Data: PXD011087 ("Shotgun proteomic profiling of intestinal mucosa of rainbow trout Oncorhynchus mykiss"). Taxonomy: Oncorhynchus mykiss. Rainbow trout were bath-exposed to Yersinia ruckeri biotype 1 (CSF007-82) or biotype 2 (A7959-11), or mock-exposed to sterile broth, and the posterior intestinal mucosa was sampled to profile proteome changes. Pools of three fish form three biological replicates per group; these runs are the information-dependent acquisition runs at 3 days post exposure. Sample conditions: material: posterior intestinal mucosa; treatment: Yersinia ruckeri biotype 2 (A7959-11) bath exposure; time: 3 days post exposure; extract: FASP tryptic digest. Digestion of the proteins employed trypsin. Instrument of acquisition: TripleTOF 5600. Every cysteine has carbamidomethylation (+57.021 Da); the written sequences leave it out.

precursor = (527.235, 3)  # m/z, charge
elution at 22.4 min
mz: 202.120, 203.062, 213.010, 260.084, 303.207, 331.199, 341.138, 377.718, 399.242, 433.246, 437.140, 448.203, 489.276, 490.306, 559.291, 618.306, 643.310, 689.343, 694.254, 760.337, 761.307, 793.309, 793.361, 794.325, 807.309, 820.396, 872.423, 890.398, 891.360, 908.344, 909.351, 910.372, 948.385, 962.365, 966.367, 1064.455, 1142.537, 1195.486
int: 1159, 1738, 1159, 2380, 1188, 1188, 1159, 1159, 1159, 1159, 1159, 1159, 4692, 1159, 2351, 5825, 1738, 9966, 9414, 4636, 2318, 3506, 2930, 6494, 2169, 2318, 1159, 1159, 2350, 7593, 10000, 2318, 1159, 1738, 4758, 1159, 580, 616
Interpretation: SDANKDEMAEGEVGK, probability 0.90
Elemental formula: C62H102N18O28S
Intensity explained: 25%
Measured neutral mass: 1578.683 Da
Order not shown by the fragments: S1-K5, D6-E7, G11-E12, V13-K15
Peak assignments: 303.207 = y3, 489.276 = y5, 618.306 = y6, 689.343 = y7, 820.396 = y8, 891.360 = b8, 1064.455 = y10